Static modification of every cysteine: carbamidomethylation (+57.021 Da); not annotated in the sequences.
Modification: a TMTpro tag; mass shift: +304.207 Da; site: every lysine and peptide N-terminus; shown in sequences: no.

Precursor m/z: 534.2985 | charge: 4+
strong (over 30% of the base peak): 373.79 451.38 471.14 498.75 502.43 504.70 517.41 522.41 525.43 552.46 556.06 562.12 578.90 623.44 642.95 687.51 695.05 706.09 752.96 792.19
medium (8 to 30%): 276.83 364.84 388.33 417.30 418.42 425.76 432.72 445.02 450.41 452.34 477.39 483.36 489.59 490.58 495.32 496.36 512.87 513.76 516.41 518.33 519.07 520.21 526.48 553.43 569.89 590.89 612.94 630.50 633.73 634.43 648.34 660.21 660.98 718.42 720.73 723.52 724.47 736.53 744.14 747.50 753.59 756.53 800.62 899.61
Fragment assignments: 451.38: y1 +K; 552.46: y2 +T; 276.83: y2 2+; 623.44: y3 +A; 724.47: y4 +T; 578.90: y8 2+; 642.95: y9 2+ +Q; 752.96: y11 2+ +GY; 502.43: y11 3+; 517.41: b2 +IV; 630.50: b3 +I; 687.51: b4 +G; 706.09: b10 2+; 756.53: b11 2+ +T; 792.19: b12 2+ +A; 452.34: y1 13C; 518.33: b2 13C; 553.43: y2 13C
Peptide call: IVIGYQSHADTATK + a sodium ion in place of a proton (+21.982 Da) (site open) [0.90]
Source protein: Eukaryotic translation initiation factor 4E (EIF4E, P06730) | Species: Homo sapiens | Observed mass: 2133.165 Da

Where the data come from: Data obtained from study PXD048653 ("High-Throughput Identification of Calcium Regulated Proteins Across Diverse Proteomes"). Sample source (organism): Homo sapiens. HEK293T lysate mixed with EGTA, CaCl2, MgCl2 or both, heated 42-62 °C, soluble fraction collected; reduced, alkylated, SP3 cleanup, LysC/trypsin digestion, TMTpro labelling, fractionation; Orbitrap Eclipse LC-MS/MS. The sample: strain: HEK293T; material: cell lysate, soluble fraction after heating; treatment: thermal gradient 42-62 °C (PISA); fraction: 2. Digestion of the proteins employed trypsin. Tandem mass spectra were obtained on Orbitrap Eclipse by means of CID fragmentation. Fragment masses are of low resolution, good to about 0.5 m/z.